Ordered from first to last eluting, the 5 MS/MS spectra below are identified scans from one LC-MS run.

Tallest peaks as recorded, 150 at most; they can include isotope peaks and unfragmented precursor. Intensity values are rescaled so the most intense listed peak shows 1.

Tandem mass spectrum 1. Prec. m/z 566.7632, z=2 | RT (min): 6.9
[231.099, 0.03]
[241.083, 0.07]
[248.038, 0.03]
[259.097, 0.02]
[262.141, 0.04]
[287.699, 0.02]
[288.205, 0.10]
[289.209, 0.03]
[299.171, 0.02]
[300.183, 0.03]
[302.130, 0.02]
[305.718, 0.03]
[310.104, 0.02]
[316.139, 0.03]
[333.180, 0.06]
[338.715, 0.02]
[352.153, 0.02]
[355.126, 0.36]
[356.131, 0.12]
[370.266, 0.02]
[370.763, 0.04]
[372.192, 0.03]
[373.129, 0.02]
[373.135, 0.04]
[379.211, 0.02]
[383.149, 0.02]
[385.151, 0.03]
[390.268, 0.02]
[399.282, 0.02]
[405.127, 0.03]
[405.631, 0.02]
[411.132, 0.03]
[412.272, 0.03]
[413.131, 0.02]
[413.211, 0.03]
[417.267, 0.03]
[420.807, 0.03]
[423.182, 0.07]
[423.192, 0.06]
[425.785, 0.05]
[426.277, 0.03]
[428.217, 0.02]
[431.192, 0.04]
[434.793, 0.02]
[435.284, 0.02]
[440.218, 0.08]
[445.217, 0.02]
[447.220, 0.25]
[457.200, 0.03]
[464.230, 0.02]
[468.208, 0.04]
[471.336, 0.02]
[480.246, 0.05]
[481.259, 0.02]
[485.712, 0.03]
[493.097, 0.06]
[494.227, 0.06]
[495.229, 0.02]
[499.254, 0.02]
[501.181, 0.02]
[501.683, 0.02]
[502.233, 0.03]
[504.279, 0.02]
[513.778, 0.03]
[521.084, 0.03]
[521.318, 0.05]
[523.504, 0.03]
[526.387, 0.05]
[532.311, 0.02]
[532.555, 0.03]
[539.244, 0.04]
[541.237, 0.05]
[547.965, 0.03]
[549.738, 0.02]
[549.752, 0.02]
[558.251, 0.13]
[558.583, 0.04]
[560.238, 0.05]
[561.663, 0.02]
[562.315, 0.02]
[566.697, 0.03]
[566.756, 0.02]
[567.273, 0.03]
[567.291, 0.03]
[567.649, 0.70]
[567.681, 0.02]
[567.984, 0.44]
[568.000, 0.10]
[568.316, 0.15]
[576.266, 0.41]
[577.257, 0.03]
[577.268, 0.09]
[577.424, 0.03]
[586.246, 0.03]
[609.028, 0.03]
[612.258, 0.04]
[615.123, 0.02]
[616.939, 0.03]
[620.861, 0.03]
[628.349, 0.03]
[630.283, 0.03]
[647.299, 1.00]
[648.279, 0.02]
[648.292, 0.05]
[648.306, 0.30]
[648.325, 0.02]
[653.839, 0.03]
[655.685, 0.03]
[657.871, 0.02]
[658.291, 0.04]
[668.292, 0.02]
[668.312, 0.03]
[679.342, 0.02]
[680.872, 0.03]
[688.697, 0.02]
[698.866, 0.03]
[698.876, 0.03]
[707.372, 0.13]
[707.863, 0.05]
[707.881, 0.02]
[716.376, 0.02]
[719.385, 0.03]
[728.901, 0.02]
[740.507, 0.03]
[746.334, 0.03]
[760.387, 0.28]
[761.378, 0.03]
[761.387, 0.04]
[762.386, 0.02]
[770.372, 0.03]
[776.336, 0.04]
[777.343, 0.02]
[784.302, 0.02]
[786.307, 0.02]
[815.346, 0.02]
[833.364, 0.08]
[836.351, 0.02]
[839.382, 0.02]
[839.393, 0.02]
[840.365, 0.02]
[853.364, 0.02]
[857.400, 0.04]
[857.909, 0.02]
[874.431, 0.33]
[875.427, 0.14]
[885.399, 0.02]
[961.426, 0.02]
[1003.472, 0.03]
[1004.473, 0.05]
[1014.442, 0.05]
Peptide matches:
1) EENLAENADK (prob. 99%)
Order taken from the database: D9-K10
Fragment annotation: 647.30: y6 | 576.27: y5 | 355.13: b3-18 | 874.43: y8 | 648.31: y6 iso1 | 760.39: y7 | 447.22: y4 | 875.43: y8 iso1 | 558.25: prec-17^2 | 356.13: b3-18 iso1 | 577.27: y5 iso1 | 241.08: b2-18 | 333.18: y3 | 539.24: b5-18 | 468.21: b4-18 | 373.14: b3 | 262.14: y2 | 857.40: y8-17 | 761.39: y7 iso1 | 1003.47: y9 | 231.10: a2 | 502.23: y9^2 | 630.28: y6-17 | 762.39: y7 iso2 | 428.22: int. ENLA | 668.29: b6-18 | 259.10: b2 | 299.17: int. NLA | 853.36: b8-18

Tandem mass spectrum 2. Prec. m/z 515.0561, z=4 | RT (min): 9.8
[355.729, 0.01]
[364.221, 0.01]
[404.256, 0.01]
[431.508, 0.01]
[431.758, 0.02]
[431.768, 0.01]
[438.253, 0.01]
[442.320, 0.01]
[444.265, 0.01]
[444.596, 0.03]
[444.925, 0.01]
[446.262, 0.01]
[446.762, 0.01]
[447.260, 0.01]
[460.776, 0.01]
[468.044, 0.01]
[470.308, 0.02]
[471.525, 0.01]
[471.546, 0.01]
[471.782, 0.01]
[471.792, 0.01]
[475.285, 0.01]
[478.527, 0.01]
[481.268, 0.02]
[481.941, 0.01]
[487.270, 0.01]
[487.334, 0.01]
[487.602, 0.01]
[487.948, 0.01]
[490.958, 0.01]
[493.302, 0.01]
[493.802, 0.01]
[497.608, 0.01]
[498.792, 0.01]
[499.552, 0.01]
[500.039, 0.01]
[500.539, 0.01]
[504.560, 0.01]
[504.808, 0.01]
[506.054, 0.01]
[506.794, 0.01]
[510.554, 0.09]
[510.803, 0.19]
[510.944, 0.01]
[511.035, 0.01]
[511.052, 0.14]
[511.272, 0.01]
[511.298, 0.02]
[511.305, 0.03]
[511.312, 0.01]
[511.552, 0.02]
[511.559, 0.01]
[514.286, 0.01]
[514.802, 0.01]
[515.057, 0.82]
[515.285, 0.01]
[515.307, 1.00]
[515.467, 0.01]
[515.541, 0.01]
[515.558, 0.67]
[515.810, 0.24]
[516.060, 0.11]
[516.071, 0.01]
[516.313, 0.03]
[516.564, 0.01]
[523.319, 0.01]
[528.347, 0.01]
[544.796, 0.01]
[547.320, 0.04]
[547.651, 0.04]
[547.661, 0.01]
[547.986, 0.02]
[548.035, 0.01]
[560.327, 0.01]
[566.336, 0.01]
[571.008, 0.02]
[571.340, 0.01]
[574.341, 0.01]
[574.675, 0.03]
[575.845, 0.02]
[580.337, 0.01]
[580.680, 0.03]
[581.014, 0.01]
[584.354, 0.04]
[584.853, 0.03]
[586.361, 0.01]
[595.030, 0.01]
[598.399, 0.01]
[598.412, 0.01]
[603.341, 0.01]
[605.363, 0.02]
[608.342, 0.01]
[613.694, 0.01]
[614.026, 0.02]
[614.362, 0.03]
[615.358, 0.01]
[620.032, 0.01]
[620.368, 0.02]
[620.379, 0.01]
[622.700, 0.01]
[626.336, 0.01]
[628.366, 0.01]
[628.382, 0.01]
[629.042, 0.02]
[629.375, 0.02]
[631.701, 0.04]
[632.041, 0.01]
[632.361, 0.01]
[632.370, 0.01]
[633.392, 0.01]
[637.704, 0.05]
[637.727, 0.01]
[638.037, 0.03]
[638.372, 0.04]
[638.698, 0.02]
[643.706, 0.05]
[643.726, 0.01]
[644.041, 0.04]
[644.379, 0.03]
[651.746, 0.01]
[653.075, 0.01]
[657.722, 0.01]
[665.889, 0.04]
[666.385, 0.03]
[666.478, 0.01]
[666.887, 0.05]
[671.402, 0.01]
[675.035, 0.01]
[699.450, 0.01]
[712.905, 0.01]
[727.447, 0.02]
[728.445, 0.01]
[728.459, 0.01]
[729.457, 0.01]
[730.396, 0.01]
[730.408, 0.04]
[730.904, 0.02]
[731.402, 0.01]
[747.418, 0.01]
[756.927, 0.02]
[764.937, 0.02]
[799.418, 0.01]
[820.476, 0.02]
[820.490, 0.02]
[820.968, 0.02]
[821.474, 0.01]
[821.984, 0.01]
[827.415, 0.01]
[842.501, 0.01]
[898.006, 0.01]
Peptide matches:
1) SLRLKEYHRLQSKVTAK (prob. 99%)
Order taken from the database: S1-L4, H8-Q11, S12-K13
Fragment annotation: 515.31: prec^4 iso1 | 515.06: prec^4 | 515.56: prec^4 iso2 | 515.81: prec^4 iso3 | 510.80: prec-17^4 | 511.05: prec-17^4 iso1 | 510.55: prec-18^4 | 637.70: b16^3 | 665.89: y11^2 | 547.65: b13^3 iso1 | 730.41: y12^2 | 584.35: y10^2 | 638.37: b16^3 iso2 | 547.32: b13^3 | 638.04: b16^3 iso1 | 511.31: prec-17^4 iso2 | 614.36: b15^3 iso1 | 666.39: y11^2 iso1 | 584.85: y10^2 iso1 | 730.90: y12^2 iso1 | 614.03: b15^3 | 511.55: prec-17^4 iso3 | 511.30: prec-17^4 iso2 | 820.48: b13^2 | 727.45: b6 | 547.99: b13^3 iso2 | 575.85: y10-17^2 | 470.31: b4 | 511.56: prec-17^4 iso3 | 747.42: b12-18^2 | 633.39: y6 | 487.27: y12^3 | 712.91: b11^2 | 364.22: b6^2 | 487.60: y12^3 iso1 | 598.40: b5 | 731.40: y12^2 iso2 | 580.34: b14^3 | 728.45: b6 iso1 | 528.35: y5-18 | 444.27: y11^3 | 699.45: a6

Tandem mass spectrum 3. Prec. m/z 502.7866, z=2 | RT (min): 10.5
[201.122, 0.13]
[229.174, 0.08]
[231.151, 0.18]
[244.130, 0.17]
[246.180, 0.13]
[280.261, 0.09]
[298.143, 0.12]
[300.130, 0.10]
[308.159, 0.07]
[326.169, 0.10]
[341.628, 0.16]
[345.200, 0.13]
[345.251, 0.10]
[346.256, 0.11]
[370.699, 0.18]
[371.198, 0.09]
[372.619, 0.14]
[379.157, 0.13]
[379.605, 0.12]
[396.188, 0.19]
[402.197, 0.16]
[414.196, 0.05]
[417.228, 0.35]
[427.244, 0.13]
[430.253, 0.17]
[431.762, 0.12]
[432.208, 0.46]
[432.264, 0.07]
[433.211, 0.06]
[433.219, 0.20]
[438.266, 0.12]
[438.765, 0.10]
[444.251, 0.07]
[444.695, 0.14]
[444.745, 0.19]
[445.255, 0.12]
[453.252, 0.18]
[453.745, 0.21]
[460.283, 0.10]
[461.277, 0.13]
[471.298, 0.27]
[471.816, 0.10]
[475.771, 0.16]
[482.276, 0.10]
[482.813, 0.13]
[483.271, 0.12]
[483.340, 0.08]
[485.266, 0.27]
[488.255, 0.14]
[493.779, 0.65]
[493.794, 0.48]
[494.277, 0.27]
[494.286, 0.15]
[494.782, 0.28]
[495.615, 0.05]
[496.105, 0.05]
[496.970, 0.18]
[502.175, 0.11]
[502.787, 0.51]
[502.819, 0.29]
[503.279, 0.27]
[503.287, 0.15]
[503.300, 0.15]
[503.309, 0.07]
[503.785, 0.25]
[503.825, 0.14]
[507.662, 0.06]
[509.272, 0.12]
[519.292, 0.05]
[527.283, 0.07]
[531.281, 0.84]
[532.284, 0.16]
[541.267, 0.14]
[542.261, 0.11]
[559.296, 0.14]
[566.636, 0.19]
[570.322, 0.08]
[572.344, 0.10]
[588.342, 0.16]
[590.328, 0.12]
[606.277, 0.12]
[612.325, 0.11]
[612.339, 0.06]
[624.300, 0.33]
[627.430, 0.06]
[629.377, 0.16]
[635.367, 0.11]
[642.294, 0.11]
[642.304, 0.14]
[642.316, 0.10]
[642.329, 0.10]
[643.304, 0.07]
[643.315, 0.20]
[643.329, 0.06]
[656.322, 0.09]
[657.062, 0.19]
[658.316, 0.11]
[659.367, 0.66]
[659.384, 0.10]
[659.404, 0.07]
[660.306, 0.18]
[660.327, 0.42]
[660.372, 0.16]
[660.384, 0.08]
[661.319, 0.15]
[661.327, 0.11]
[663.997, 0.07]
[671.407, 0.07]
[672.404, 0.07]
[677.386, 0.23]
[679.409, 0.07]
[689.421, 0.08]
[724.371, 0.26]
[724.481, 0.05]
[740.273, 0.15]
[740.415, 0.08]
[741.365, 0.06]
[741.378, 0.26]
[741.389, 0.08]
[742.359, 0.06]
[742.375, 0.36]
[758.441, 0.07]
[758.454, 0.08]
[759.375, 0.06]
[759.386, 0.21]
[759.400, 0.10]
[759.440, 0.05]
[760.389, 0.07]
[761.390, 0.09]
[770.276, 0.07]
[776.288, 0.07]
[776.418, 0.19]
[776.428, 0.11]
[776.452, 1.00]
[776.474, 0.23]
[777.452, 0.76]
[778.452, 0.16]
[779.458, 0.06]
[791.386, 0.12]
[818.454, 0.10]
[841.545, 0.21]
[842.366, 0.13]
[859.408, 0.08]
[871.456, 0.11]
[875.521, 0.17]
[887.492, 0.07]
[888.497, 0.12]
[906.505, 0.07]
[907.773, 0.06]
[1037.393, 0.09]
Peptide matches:
1) EVSTKDVKV (prob. 99%)
Order taken from the database: T4-K5
Fragment annotation: 776.45: y7 | 777.45: y7 iso1 | 493.78: prec-18^2 | 502.79: prec^2 | 432.21: int. STKD | 660.33: b6 | 742.38: b7-17 | 494.78: prec-18^2 iso2 | 471.30: int. KDVK | 494.28: prec-18^2 iso1 | 741.38: b7-18 | 759.39: b7 | 875.52: y8 | 778.45: y7 iso2 | 503.29: prec^2 iso1 | 642.30: b6-18 | 246.18: y2 | 201.12: a2 | 298.14: b3-18 | 438.27: y8^2 | 460.28: y4 | 345.25: y3 | 438.77: y8^2 iso1 | 689.42: y6 | 758.45: y7-18 | 527.28: b5-18 | 671.41: y6-18 | 672.40: y6-17 | 760.39: b7 iso1 | 444.25: b8^2 | 643.30: b6-18 iso1 | 887.49: b8 | 433.21: int. STKD iso1 | 779.46: y7 iso3

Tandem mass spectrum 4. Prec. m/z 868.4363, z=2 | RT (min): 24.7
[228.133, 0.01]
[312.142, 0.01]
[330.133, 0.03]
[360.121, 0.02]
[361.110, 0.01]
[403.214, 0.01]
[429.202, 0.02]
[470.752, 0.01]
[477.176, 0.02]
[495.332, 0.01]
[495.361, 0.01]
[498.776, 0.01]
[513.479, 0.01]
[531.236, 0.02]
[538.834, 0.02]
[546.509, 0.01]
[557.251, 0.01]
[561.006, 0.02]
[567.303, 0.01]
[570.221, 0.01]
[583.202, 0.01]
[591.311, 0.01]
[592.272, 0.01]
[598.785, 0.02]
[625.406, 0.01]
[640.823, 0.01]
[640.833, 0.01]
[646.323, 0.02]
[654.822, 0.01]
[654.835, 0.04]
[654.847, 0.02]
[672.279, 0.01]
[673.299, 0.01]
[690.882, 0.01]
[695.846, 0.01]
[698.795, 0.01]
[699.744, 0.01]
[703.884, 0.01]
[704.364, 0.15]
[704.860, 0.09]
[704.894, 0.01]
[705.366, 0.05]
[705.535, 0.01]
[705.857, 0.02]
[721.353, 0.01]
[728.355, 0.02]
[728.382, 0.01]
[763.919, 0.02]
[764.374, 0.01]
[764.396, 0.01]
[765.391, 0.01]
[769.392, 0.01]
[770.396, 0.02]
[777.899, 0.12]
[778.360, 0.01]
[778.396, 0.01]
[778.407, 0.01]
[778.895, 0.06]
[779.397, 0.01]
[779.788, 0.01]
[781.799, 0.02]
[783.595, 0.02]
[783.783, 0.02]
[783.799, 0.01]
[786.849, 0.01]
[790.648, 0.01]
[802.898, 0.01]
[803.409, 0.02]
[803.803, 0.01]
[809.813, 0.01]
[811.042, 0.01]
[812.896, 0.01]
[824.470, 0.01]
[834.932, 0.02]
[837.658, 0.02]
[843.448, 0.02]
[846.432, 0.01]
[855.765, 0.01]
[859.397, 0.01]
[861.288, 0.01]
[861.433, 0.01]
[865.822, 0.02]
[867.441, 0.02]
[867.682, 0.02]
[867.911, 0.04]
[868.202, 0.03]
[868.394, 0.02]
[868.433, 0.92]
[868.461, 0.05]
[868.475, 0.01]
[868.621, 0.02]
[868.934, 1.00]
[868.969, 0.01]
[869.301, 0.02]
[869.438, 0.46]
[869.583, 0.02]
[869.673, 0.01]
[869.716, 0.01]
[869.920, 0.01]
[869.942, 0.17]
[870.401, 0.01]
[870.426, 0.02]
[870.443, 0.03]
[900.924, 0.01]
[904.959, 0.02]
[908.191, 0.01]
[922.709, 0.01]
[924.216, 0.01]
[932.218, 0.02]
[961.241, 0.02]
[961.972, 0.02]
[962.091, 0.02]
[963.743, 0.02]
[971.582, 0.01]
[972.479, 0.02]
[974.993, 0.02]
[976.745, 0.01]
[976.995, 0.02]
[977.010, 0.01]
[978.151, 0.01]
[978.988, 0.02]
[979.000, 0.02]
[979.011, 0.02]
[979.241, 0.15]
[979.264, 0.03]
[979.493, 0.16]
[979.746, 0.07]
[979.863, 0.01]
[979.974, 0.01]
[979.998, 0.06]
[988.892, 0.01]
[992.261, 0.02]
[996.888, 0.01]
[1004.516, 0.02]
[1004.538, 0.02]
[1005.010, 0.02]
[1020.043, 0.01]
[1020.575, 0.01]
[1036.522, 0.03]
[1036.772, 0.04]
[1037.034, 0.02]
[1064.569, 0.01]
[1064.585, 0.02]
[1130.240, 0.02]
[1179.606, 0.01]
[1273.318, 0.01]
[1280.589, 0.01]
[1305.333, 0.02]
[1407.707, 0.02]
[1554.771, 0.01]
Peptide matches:
1) LPRKPEEVDDEVFY (prob. 90%)
Order taken from the database: L1-K4, P5-D9
Fragment annotation: 868.43: prec^2 | 704.36: b12^2 | 777.90: b13^2 | 704.86: b12^2 iso1 | 705.37: b12^2 iso2 | 1064.59: b9 | 1407.71: b12 | 646.32: b11-17^2 | 695.85: b12-17^2 | 1179.61: b10 | 495.33: b4 | 769.39: b13-17^2 | 802.90: y13-18^2 | 557.25: y4 | 672.28: y5 | 654.82: b11^2 | 778.41: b13^2 iso1 | 778.40: b13^2 iso1 | 1554.77: b13

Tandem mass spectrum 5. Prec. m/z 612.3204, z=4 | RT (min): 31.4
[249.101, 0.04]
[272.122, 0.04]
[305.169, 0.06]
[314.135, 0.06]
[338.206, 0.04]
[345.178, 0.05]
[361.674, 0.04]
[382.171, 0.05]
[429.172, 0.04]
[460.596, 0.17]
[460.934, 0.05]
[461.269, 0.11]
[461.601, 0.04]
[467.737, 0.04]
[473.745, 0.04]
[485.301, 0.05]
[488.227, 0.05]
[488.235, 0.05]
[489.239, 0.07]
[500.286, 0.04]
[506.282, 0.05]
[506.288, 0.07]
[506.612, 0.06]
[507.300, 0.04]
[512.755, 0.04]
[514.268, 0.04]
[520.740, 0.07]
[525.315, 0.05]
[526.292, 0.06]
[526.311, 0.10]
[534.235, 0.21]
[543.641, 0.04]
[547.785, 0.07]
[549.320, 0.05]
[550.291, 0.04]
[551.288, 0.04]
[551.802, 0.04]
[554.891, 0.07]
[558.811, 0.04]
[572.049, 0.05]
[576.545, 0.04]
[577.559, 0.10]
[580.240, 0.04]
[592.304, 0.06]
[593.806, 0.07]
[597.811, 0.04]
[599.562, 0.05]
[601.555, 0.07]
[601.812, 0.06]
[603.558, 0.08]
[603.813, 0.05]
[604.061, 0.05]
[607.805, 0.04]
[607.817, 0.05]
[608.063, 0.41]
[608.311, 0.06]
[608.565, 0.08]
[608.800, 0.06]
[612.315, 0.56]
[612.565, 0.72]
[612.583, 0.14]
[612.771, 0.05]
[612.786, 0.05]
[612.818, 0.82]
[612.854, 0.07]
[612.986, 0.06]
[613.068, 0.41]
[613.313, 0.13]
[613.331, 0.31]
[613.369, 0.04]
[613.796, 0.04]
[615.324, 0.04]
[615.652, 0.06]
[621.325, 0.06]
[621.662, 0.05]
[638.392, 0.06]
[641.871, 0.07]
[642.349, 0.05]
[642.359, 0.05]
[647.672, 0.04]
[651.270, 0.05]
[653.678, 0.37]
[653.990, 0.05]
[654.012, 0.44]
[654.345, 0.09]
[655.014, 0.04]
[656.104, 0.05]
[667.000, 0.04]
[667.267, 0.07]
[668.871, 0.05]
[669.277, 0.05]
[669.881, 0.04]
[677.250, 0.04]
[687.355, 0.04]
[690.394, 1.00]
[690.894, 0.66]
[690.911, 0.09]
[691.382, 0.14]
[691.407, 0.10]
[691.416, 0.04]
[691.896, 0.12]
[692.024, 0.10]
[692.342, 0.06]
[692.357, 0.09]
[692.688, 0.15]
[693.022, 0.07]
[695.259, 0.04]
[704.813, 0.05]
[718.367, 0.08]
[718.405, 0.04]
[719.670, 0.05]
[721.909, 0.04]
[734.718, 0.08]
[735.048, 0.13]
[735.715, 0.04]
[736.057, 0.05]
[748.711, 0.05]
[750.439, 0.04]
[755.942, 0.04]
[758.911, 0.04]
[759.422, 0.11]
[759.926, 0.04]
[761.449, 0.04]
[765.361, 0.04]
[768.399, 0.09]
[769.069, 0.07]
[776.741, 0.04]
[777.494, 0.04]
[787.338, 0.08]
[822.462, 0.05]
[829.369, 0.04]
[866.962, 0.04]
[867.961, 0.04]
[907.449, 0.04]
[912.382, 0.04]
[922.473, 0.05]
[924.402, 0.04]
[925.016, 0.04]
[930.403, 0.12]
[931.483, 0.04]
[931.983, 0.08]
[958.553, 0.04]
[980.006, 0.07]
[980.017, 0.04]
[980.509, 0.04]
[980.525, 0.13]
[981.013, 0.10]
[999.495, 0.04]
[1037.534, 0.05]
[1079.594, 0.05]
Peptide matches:
1) (+42.01)-TTKDPESEHPSVTLFRQYLR (prob. 90%)
Order taken from the database: S7-E8, S11-R20
Fragment annotation: 690.39: y11^2 | 612.57: prec^4 iso1 | 690.89: y11^2 iso1 | 612.32: prec^4 | 654.01: y16^3 iso1 | 608.06: prec-17^4 | 653.68: y16^3 | 534.24: b9^2 | 460.60: y11^3 | 692.69: y17^3 iso2 | 735.05: y18^3 iso1 | 930.40: b8 | 692.02: y17^3 | 981.01: y16^2 iso2 | 654.35: y16^3 iso2 | 692.36: y17^3 iso1 | 768.40: y19^3 | 734.72: y18^3 | 931.98: y15^2 iso1 | 608.57: prec-17^4 iso2 | 980.01: y16^2 | 641.87: y10^2 | 693.02: y17^3 iso3 | 314.14: int. PES | 621.33: y15^3 | 506.61: y12^3 iso1 | 608.31: prec-17^4 iso1 | 460.93: y11^3 iso1 | 621.66: y15^3 iso1 | 922.47: y15-18^2 | 1037.53: y17^2 | 506.28: y12^3 | 488.24: b4 | 1079.59: y8-17 | 607.82: prec-18^4 | 345.18: int. TKD | 980.51: y16^2 iso1 | 758.91: y12^2 | 866.96: y14^2 | 912.38: b8-18 | 551.29: y18^4 | 931.48: y15^2 | 580.24: int. PESEH | 718.41: y5-17

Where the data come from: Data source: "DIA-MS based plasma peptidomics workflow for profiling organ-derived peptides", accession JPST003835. Species: Mus musculus. The study builds a DIA-MS peptidomics workflow for mouse plasma, using organ-derived peptides to make empirical spectral libraries. Peptide extracts from plasma and eleven organs were acquired by DDA and DIA, used to build libraries, and then applied to plasma DIA data. Recorded for this sample: material: liver; extract: endogenous peptide extract. No protease step here; the peptides were measured undigested. Acquisition was done on timsTOF HT.